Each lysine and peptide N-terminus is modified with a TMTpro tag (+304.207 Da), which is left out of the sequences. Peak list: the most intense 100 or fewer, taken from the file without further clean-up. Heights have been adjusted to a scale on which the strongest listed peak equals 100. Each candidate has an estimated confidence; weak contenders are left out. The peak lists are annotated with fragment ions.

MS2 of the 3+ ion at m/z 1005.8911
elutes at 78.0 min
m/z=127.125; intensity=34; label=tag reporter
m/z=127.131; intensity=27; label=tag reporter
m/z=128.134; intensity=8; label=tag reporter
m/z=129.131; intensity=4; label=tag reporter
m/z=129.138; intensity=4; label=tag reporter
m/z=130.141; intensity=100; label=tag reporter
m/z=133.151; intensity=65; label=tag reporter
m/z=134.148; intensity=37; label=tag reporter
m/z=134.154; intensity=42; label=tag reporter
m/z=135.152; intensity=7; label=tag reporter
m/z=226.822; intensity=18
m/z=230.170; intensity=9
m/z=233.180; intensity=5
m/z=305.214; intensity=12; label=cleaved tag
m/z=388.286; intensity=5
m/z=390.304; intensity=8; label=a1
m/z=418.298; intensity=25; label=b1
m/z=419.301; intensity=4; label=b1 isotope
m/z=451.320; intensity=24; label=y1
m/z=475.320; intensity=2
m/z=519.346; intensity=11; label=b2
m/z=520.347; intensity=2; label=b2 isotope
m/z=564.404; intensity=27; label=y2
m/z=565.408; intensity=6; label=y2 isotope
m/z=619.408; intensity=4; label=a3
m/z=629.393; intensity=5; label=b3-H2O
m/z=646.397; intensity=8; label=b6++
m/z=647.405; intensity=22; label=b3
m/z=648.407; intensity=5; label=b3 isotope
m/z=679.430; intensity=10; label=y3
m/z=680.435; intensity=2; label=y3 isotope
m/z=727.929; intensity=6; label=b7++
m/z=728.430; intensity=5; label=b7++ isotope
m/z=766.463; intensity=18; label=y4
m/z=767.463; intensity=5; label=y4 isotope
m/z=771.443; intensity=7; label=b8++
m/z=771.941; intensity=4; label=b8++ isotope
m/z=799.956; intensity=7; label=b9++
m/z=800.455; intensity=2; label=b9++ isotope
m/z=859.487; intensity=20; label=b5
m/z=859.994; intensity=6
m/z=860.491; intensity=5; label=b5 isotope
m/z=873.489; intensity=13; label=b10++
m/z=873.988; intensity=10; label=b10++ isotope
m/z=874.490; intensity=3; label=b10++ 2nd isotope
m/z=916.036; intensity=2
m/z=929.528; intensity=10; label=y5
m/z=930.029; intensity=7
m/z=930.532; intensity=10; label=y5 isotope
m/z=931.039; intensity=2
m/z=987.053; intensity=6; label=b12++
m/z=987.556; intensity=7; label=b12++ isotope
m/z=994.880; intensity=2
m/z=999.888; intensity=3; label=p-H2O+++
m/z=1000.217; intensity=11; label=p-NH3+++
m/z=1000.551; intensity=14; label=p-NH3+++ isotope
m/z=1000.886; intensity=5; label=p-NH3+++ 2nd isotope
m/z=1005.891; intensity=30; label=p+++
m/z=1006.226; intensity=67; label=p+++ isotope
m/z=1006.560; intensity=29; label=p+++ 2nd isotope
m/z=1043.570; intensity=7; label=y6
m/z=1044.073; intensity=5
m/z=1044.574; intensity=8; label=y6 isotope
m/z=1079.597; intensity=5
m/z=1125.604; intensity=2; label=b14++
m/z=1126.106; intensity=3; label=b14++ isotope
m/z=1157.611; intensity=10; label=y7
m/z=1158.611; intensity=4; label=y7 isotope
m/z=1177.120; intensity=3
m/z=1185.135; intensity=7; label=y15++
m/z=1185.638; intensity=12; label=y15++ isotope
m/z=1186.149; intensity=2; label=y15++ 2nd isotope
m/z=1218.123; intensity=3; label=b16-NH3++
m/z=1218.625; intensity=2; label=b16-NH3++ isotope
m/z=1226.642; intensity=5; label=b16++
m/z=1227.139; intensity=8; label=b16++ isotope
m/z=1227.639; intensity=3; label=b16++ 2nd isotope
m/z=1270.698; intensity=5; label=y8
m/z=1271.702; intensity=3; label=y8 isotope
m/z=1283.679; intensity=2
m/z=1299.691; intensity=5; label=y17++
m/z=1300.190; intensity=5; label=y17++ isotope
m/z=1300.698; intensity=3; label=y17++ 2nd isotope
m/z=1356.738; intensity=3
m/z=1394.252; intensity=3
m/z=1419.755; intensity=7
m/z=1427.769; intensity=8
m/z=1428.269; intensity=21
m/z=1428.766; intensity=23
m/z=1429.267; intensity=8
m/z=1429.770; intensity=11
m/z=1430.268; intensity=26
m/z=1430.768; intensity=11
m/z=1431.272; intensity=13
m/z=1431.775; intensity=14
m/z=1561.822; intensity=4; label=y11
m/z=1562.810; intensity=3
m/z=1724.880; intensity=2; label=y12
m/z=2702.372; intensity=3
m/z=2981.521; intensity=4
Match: ITQPDKYSGFLNNYSDLK
Confidence: near certain, 99%
Modified residues: only the fixed ones
Elemental formula: C119[13C]21H218N26[15N]6O40
Precursor mass error: -0.7 ppm
Matched intensity: 79%
Backbone bonds with an ion: 16 of 17
Residues the ladder does not order: P4-D5

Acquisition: The protein sample was treated with trypsin for digestion. Instrument of acquisition: Orbitrap Fusion Lumos.